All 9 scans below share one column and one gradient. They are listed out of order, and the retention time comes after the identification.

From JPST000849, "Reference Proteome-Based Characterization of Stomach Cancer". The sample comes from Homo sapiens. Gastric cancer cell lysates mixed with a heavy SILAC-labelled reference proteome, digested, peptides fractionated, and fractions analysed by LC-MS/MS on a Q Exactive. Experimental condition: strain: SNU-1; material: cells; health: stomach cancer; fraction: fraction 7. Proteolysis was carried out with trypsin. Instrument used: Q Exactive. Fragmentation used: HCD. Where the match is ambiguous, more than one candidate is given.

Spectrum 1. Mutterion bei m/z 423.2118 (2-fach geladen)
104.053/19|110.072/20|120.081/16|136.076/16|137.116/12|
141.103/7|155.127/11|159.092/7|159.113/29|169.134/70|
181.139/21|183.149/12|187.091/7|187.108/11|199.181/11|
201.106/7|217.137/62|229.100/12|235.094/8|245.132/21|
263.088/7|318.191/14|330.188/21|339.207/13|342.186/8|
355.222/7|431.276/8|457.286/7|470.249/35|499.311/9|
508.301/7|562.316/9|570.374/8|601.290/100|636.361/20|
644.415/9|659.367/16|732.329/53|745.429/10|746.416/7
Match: IMMMGTR(+6.02) (0.99)
Peaks accounted for:
* 104.053 = imm. M
* 181.139 = y1
* 217.137 = a2
* 235.094 = int(MM-CO)
* 245.132 = b2
* 263.088 = int(MM)
* 339.207 = y3
* 470.249 = y4
* 601.290 = y5
* 732.329 = y6
tR = 37.5 min

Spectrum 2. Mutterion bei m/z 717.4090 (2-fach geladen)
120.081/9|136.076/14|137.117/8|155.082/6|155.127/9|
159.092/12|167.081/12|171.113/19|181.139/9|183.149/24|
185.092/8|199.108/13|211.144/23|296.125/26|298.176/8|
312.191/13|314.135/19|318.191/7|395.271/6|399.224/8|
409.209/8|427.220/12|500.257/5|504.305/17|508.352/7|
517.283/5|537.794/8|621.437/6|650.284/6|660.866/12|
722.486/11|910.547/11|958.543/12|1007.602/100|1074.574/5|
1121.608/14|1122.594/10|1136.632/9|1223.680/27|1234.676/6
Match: LPSEPGMTLLTIR(+6.02) (0.99)
Peaks accounted for:
* 155.082 = int(PG)
* 167.081 = int(PS-H2O)
* 181.139 = y1
* 183.149 = a2
* 185.092 = int(PS)
* 211.144 = b2
* 296.125 = int(PSE-H2O)
* 298.176 = b3
* 314.135 = int(PSE)
* 395.271 = y3
* 399.224 = a4
* 409.209 = b4-H2O
* 427.220 = b4
* 500.257 = int(PGMTL)
* 504.305 = y9++
* 508.352 = y4
* 621.437 = y5
* 660.866 = y12++
* 722.486 = y6
* 910.547 = y8
* 1007.602 = y9
* 1122.594 = b11-H2O
* 1136.632 = y10
* 1223.680 = y11
tR = 90.3 min

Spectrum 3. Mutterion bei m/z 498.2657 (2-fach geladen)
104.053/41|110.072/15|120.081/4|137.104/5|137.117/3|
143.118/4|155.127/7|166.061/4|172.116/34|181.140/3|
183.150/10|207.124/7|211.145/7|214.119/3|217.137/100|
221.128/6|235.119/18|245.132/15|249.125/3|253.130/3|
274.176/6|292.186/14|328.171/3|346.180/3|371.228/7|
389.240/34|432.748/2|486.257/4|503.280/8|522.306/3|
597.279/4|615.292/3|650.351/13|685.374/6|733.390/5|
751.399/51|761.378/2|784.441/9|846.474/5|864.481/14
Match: MLTFNPHK(+8.01) (0.99)
Peaks accounted for:
* 104.053 = imm. M
* 110.072 = imm. H
* 120.081 = imm. F
* 137.117 = y1-H2O
* 155.127 = y1
* 207.124 = int(PH-CO)
* 217.137 = a2
* 221.128 = int(TF-CO)
* 235.119 = int(PH)
* 245.132 = b2
* 249.125 = int(TF)
* 274.176 = y2-H2O
* 292.186 = y2
* 328.171 = b3-H2O
* 346.180 = b3
* 371.228 = y3-H2O
* 389.240 = y3
* 432.748 = y7++
* 486.257 = y4-NH3
* 503.280 = y4
* 650.351 = y5
* 733.390 = y6-H2O
* 751.399 = y6
* 846.474 = y7-H2O
* 864.481 = y7
tR = 36.3 min

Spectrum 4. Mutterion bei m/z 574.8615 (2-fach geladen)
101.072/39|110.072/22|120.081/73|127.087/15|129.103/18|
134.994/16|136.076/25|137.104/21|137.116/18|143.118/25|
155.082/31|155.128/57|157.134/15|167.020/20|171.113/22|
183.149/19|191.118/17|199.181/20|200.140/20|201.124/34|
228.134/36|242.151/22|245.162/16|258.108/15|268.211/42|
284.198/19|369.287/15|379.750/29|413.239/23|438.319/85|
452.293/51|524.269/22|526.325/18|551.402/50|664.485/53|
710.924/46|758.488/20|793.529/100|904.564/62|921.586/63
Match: GGIQELIGLIK(+8.01) (0.99)
Peaks accounted for:
* 101.072 = imm. Q
* 137.116 = y1-H2O
* 143.118 = int(GI-CO)
* 155.128 = y1
* 171.113 = int(GI)
* 200.140 = a3
* 228.134 = b3
* 242.151 = int(IQ)
* 258.108 = int(QE)
* 268.211 = y2
* 284.198 = int(LIG)
* 413.239 = int(ELIG)
* 438.319 = y4
* 452.293 = y8-H2O++
* 551.402 = y5
* 664.485 = y6
* 793.529 = y7
* 904.564 = y8-NH3
* 921.586 = y8
tR = 95.9 min

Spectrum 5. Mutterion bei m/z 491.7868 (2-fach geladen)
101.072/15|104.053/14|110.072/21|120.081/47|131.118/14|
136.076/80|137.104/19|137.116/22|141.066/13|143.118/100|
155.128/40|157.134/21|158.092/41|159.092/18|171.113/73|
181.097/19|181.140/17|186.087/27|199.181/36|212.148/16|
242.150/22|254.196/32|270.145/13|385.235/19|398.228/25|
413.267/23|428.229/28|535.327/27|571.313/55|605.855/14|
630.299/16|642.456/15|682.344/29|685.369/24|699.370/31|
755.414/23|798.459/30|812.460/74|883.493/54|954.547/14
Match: VALQWMVK(+8.01) (0.99)
Peaks accounted for:
* 101.072 = imm. Q
* 104.053 = imm. M
* 137.116 = y1-H2O
* 143.118 = a2
* 155.128 = y1
* 159.092 = imm. W
* 171.113 = b2
* 242.150 = int(LQ)
* 254.196 = y2
* 385.235 = y3
* 428.229 = int(LQW)
* 571.313 = y4
* 682.344 = y5-NH3
* 699.370 = y5
* 812.460 = y6
* 883.493 = y7
tR = 77.9 min

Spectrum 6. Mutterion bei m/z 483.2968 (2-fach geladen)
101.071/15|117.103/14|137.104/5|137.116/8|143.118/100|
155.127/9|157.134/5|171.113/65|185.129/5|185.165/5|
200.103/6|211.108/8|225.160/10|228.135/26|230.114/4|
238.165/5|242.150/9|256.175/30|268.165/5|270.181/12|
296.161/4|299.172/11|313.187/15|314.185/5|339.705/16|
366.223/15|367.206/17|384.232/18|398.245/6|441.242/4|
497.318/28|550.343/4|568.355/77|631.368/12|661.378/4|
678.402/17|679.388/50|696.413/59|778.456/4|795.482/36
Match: GLVQALQTK(+8.01) (0.99)
Peaks accounted for:
* 101.071 = imm. Q
* 137.116 = y1-H2O
* 143.118 = a2
* 155.127 = y1
* 157.134 = int(AL-CO)
* 171.113 = b2
* 185.129 = int(AL)
* 200.103 = int(QA)
* 228.135 = int(VQ)
* 230.114 = int(QT)
* 238.165 = y2-H2O
* 242.150 = int(LQ)
* 256.175 = y2
* 270.181 = b3
* 299.172 = int(VQA)
* 313.187 = int(QAL)
* 339.705 = y6-H2O++
* 366.223 = y3-H2O
* 367.206 = y3-NH3
* 384.232 = y3
* 441.242 = int(QALQ)
* 497.318 = y4
* 550.343 = y5-H2O
* 568.355 = y5
* 678.402 = y6-H2O
* 679.388 = y6-NH3
* 696.413 = y6
* 778.456 = y7-NH3
* 795.482 = y7
tR = 48.2 min

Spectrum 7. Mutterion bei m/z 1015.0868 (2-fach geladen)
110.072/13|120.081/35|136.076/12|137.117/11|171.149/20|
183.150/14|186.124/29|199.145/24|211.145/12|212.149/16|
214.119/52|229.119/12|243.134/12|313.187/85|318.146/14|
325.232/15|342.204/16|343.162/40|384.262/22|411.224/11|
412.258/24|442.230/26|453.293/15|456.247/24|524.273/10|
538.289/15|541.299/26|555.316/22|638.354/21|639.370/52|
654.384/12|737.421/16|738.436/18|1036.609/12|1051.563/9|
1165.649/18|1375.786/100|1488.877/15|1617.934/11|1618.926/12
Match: VVNVELPIEANLVWQLGK(+8.01) (0.99)
Peaks accounted for:
* 137.117 = y1-H2O
* 171.149 = a2
* 183.150 = int(LP-CO)
* 186.124 = int(VN-CO)
* 199.145 = b2
* 211.145 = int(LP)
* 212.149 = y2
* 214.119 = int(VN)
* 229.119 = int(VE)
* 243.134 = int(EL)
* 313.187 = b3
* 325.232 = y3
* 342.204 = int(VEL)
* 343.162 = int(NVE)
* 384.262 = a4
* 411.224 = int(PIEA)
* 412.258 = b4
* 442.230 = int(VNVE)
* 453.293 = y4
* 456.247 = int(NVEL)
* 524.273 = b5-NH3
* 541.299 = b5
* 638.354 = int(PIEANL)
* 639.370 = y5
* 654.384 = b6
* 738.436 = y6
* 1036.609 = y9
* 1165.649 = y10
* 1375.786 = y12
* 1488.877 = y13
tR = 99.1 min

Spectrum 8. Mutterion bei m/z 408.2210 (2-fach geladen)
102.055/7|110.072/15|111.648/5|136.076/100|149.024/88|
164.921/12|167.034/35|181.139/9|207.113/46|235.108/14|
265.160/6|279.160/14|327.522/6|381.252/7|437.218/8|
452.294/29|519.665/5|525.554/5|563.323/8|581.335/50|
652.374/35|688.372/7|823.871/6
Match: YAEAVTR(+6.02) (0.99)
Peaks accounted for:
* 102.055 = imm. E
* 136.076 = imm. Y
* 181.139 = y1
* 207.113 = a2
* 235.108 = b2
* 265.160 = y2-NH3
* 381.252 = y3
* 452.294 = y4
* 563.323 = y5-H2O
* 581.335 = y5
* 652.374 = y6
tR = 13.1 min

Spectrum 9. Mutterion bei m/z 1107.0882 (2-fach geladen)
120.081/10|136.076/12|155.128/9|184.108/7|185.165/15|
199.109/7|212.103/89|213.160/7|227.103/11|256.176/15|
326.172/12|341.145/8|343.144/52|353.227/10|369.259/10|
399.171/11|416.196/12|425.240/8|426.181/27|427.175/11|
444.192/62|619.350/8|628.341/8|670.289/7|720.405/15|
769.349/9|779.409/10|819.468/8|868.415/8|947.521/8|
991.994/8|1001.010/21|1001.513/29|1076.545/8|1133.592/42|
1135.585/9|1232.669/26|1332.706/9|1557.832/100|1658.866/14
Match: LVPNMTPEVVGEQVTSYLTK(+8.01) (0.99)
Peaks accounted for:
* 136.076 = imm. Y
* 155.128 = y1
* 184.108 = int(PN-CO)
* 185.165 = a2
* 199.109 = int(TP)
* 212.103 = int(PN)
* 213.160 = b2
* 227.103 = int(PE)
* 256.176 = y2
* 326.172 = int(PEV)
* 343.144 = int(PNM)
* 369.259 = y3
* 425.240 = int(PEVV)
* 444.192 = int(PNMT)
* 619.350 = y5
* 670.289 = int(PNMTPE)
* 720.405 = y6
* 779.409 = y14++
* 819.468 = y7
* 947.521 = y8
* 991.994 = y18-H2O++
* 1001.010 = y18++
* 1001.513 = y18++ isotope
* 1133.592 = y10
* 1232.669 = y11
* 1557.832 = y14
* 1658.866 = y15
tR = 98.6 min